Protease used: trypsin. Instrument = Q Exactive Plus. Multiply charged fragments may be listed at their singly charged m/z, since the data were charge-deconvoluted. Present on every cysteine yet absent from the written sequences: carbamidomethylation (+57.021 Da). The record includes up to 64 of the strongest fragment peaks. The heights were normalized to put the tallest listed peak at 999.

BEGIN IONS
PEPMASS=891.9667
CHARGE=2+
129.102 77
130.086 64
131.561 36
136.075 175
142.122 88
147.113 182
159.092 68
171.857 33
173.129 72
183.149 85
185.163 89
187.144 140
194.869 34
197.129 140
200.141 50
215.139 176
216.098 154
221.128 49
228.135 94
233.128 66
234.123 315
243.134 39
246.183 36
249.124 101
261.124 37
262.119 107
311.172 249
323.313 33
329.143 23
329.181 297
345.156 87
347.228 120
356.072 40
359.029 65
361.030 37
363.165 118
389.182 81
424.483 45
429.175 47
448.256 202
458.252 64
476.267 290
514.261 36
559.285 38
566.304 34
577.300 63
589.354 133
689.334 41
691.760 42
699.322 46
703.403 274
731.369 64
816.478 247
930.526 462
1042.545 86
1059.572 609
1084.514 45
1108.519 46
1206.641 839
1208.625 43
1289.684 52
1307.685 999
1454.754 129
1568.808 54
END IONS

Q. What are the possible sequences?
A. LTNFTFENLNIETVK
Estimated confidence: 0.99
Lower-ranked matches: none

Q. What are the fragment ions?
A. y1-H2O (129.102); y1-NH3 (130.086); y1 (147.113); a2 (187.144); b2-H2O (197.129); internal NL-CO (200.141); b2 (215.139); internal TN (216.098); internal FT-CO (221.128); internal NL (228.135); internal NF-CO (234.123); internal IE (243.134); y2 (246.183); internal FT (249.124); internal NF (262.119); b3-H2O (311.172); b3 (329.181); internal TNF-H2O (345.156); y3 (347.228); internal TNF (363.165); y4-H2O (458.252); y4 (476.267); b5-H2O (559.285); b5 (577.300); y5 (589.354); y6 (703.403); y7 (816.478); y8 (930.526); y9-NH3 (1042.545); y9 (1059.572); y10 (1206.641); y11-H2O (1289.684); b11 (1307.685); y12 (1454.754); y13 (1568.808)

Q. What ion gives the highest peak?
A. m/z 1307.685 is identified as b11, representing the first 11 residues (LTNFTFENLNI), charge 1+.

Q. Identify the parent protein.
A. Glycosyl hydrolases family 28 (SAMN05444388_11298, A0A1M5TZ81), residues 404 to 418.

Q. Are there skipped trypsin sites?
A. No, none.

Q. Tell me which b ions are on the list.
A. b2, b3, b5 and b11.